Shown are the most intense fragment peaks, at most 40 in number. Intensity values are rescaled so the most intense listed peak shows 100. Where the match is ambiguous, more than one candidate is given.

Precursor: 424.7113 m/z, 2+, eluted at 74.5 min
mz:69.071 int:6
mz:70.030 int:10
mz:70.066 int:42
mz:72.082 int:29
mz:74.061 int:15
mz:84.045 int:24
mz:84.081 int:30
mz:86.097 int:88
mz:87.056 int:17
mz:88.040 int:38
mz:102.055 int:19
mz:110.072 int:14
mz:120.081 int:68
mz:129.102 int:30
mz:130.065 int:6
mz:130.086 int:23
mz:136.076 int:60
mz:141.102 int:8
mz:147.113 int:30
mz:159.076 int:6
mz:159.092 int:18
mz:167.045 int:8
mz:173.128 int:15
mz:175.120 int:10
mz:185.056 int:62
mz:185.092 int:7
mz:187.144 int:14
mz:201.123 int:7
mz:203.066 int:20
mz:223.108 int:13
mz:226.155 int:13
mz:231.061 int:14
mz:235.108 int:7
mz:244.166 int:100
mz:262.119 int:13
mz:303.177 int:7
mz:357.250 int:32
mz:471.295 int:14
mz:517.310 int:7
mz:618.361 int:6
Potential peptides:
* DDFNLPK: 99%
Modified residues: none; Chemical formula: C38H57N9O13; Calculated monoisotopic mass: 847.4076 Da; Precursor mass error: +0.5 ppm; Explained intensity: 61%; Backbone bonds with an ion: 5 of 6; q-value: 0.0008; Protein match: Leucine--tRNA ligase (leuS, P56457); Neutral mass: 847.408 Da; Residues the ladder does not order: none
Ions assigned: 70.066 imm P, 84.081 imm K-NH3, 86.097 imm L/I, 87.056 imm N, 88.040 a1, 120.081 imm F, 129.102 y1-H2O, 130.086 y1-NH3, 147.113 y1, 203.066 a2, 226.155 y2-H2O, 231.061 b2, 244.166 y2, 262.119 int. FN, 357.250 y3, 471.295 y4, 618.361 y5

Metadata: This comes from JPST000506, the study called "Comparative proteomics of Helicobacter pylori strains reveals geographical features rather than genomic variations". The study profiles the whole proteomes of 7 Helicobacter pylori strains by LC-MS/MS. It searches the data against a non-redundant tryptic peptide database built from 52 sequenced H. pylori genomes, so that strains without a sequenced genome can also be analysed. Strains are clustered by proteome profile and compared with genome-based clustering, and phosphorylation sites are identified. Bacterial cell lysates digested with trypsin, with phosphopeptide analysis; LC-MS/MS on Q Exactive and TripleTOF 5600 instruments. Conditions of this sample: organism: Helicobacter pylori. Protease for the digest: trypsin.